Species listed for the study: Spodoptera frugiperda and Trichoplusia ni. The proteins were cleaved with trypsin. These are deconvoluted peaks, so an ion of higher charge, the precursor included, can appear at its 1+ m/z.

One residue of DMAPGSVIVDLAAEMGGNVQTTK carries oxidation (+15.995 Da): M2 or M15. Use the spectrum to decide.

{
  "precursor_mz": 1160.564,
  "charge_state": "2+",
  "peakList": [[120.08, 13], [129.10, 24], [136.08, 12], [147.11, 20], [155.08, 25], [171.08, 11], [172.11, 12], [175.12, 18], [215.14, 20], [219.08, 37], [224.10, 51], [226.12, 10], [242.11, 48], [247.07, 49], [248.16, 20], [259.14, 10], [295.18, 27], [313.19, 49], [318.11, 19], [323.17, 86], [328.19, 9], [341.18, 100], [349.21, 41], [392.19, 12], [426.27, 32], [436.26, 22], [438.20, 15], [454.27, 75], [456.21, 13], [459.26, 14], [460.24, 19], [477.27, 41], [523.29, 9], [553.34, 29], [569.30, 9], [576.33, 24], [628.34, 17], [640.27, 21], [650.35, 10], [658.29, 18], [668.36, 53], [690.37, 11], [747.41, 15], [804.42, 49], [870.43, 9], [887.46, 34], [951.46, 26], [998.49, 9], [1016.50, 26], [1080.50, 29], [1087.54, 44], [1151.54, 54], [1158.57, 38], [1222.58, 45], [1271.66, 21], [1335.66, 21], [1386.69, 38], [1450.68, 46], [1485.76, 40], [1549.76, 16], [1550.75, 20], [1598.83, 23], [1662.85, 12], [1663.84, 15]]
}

Supporting ion data: b2 at 247.07, y12 at 1222.58 and y14 at 1450.68. Fit: M15, not M2. The site of modification is M15; the peptide is DMAPGSVIVDLAAEM[+15.9949]GGNVQTTK.

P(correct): 0.99
Identified fragments:
129.10,y1-H2O
147.11,y1
219.08,a2
224.10,int. PGS-H2O
226.12,int. APG
242.11,int. PGS
247.07,b2
248.16,y2
318.11,b3
341.18,int. PGSV
349.21,y3
454.27,int. PGSVI
459.26,y4-H2O
460.24,y4-NH3
477.27,y4
553.34,int. PGSVIV
576.33,y5
640.27,b7-H2O
658.29,b7
690.37,y6
747.41,y7
804.42,y8
870.43,b9
887.46,y9-CH4SO
951.46,y9
1016.50,y10-CH4SO
1080.50,y10
1087.54,y11-CH4SO
1151.54,y11
1158.57,y12-CH4SO
1222.58,y12
1271.66,y13-CH4SO
1335.66,y13
1386.69,y14-CH4SO
1450.68,y14
1485.76,y15-CH4SO
1549.76,y15
1550.75,y15 isotope
1598.83,y16-CH4SO
1662.85,y16